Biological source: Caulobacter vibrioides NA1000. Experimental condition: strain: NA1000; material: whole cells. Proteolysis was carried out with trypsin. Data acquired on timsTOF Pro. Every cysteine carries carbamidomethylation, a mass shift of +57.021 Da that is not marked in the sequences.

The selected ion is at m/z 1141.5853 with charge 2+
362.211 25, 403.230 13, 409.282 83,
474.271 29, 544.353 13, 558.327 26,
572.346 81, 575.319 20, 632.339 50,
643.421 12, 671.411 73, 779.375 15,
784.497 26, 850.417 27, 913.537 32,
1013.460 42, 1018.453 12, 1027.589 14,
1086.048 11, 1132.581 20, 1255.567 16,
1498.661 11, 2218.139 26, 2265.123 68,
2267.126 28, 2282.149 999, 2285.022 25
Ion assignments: 403.230 y3, 474.271 y4, 575.319 y5, 632.339 y6, 779.375 y7, 850.417 y8, 1013.460 y9, 1255.567 y11, 1498.661 y13, 409.282 b4, 572.346 b5, 671.411 b6, 784.497 b7, 913.537 b8, 1027.589 b9, 544.353 a5, 643.421 a6, 1132.581 prec-18(2+), 2282.149 prec, 558.327 internal PVVYV
Top hit: LPVVYVIENNQYAM[Oxidation]GTAVER
Estimated confidence: 0.99
Chemical formula: C101H160N26O32S
Monoisotopic mass: 2281.1413 Da
Precursor mass error: +6.5 ppm
Protein: Pyruvate dehydrogenase E1 component subunit alpha (pdhA, A0A0H3C8U6)
Measured neutral mass: 2281.156 Da